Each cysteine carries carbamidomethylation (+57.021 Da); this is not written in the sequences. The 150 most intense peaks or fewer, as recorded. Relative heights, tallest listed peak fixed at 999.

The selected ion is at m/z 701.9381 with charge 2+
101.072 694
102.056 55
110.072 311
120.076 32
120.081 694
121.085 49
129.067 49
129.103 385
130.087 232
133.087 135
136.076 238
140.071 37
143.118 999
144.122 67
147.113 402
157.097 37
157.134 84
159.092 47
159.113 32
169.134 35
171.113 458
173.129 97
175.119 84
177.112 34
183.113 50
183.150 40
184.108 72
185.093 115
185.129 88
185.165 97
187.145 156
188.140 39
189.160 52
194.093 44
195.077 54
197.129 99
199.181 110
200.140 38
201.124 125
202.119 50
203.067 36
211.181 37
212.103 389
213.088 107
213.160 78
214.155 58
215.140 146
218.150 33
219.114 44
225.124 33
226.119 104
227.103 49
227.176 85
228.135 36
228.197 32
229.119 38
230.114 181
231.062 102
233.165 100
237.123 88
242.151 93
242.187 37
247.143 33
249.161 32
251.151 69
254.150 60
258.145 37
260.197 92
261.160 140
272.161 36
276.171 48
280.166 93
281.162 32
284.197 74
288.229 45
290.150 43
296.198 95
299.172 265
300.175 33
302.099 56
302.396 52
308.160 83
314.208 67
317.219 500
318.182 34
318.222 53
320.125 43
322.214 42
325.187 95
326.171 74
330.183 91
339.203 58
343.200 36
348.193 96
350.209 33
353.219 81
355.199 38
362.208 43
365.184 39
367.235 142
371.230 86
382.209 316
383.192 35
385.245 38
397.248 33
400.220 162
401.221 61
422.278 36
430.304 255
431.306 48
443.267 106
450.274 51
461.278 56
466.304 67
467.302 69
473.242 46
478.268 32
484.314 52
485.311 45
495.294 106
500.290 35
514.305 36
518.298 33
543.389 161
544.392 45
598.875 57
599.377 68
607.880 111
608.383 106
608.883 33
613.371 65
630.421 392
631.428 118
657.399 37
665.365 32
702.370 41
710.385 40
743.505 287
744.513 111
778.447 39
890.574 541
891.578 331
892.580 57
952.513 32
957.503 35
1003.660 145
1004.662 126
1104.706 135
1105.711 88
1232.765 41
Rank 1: GIQTLFLSLIGLK (99%)
Share of listed intensity explained: 69%; Protein match: Helicase POLQ-like (HELQ, Q8TDG4); Protein positions: 753-765; Observed mass: 1401.862 Da
Interpreted peaks: 143.118 a2; 120.081 immonium F; 101.072 immonium Q; 890.574 y8; 317.219 y3; 171.113 b2; 147.113 y1; 630.421 y6; 212.103 int(QT-18); 129.103 y1-18; 891.578 y8 iso1; 382.209 b4-18; 743.505 y7; 299.172 b3; 430.304 y4; 130.087 y1-17; 230.114 int(QT); 400.220 b4; 543.389 y5; 187.145 int(TL-28); 215.140 int(TL); 1003.660 y9; 261.160 int(LF); 1104.706 y10; 1004.662 y9 iso1; 201.124 int(LS); 631.428 y6 iso1; 744.513 y7 iso1; 607.880 y11-18^2; 199.181 int(LI-28); 495.294 b5-18; 608.383 y11-18^2 iso1; 233.165 int(LF-28); 197.129 int(TL-18); 173.129 int(LS-28); 348.193 int(FLS); 296.198 int(LSL-18); 325.187 int(IQT-18); 242.151 int(IQ); 260.197 y2; 330.183 int(FLS-18); 1105.711 y10 iso1; 371.230 int(SLIG); 227.176 int(LI); 284.197 int(LIG); 144.122 a2 iso1; 314.208 int(LSL); 401.221 b4 iso1; 214.155 int(IQ-28); 892.580 y8 iso2; 461.278 int(LFLS); 318.222 y3 iso1; 202.119 int(QT-28); 183.113 int(LS-18); 121.085 immonium F iso1; 431.306 y4 iso1; 544.392 y5 iso1; 362.208 int(TLF); 1232.765 y11; 242.187 y2-18; 343.200 int(IQT); 383.192 b4-17; 608.883 y11-18^2 iso2; 300.175 b3 iso1; 281.162 b3-18

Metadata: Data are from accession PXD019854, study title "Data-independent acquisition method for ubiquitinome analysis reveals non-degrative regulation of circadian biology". The sample comes from Homo sapiens. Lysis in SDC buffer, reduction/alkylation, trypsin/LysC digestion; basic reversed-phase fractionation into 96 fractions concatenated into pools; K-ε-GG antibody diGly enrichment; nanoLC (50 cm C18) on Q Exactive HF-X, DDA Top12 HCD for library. Sample details: strain: U2OS; material: cells; treatment: MG132 (proteasome inhibitor); dose: 10 µM; time: 4 h; medium: DMEM with 10% fetal bovine serum; extract: diGly (K-ε-GG) antibody enrichment; fraction: pool P1. Proteolysis: trypsin. Fragmentation type: HCD.